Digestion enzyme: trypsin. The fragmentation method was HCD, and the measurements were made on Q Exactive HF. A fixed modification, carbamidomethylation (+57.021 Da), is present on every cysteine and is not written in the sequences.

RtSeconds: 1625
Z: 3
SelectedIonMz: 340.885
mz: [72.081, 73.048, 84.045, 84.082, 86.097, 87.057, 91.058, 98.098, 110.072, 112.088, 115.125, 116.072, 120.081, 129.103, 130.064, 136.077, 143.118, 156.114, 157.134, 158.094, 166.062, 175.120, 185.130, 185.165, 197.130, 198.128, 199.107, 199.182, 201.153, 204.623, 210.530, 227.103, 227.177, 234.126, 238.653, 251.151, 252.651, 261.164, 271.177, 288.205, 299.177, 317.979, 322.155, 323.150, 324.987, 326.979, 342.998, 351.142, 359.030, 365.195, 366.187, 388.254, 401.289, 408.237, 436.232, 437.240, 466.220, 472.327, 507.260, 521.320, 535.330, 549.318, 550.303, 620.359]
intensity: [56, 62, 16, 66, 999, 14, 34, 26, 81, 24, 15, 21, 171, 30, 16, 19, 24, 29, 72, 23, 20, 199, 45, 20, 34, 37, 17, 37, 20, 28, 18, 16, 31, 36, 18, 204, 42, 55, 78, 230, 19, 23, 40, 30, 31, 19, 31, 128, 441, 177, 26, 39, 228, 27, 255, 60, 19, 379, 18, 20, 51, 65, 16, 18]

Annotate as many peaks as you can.
175.120,y1 +R
288.205,y2 +I
401.289,y3 +L
472.327,y4 +A
251.151,b2 +LH
365.195,b3 +N
436.232,b4 +A
549.318,b5 +L
620.359,b6 +A
158.094,y1-NH3
271.177,y2-NH3
408.237,a4
521.320,a5
157.134,internal-AL-CO
185.130,internal-AL
199.182,internal-LI-CO
227.177,internal-LI
323.150,internal-HNA
86.097,immonium L/I
87.057,immonium N
110.072,immonium H
112.088,immonium R-NH3

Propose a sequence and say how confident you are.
{"LHNALALIR": "99%"}